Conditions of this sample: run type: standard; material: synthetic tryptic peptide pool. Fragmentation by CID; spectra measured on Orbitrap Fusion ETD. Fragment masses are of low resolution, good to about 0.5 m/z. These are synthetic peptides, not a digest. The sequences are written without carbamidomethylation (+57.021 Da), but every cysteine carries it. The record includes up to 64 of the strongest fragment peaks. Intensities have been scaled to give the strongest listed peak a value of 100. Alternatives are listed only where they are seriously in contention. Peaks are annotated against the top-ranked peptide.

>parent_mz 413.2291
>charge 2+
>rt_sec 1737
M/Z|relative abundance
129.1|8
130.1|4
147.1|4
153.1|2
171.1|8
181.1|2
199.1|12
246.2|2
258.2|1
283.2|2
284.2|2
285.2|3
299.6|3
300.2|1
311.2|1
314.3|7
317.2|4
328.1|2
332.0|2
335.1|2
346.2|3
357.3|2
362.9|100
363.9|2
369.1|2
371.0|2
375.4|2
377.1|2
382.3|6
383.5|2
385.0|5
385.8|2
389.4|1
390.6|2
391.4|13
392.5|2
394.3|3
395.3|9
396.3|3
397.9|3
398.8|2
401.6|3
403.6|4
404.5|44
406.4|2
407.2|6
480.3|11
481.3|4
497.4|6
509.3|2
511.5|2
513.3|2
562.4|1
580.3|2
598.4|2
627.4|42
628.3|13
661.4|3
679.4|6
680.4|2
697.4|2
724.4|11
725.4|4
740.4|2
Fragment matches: 147.1 is y(1) +K; 317.2 is y(3) +AV; 480.3 is y(4) +Y; 627.4 is y(5) +F; 724.4 is y(6) +P; 362.9 is y(6) 2+; 199.1 is b(2) +TP; 346.2 is b(3) +F; 580.3 is b(5) +YA; 679.4 is b(6) +V; 129.1 is y(1)-H2O; 328.1 is b(3)-H2O; 661.4 is b(6)-H2O; 171.1 is a(2); 404.5 is parent-H2O 2+; 628.3 is y(5) iso1; 680.4 is b(6) iso1; 725.4 is y(6) iso1
Best match: TPFYAVK
Confidence: 99%
Calculated mass: 824.4432 Da | Error: +0.5 ppm | Intensity explained: 67% | Precursor neutral mass: 824.444 Da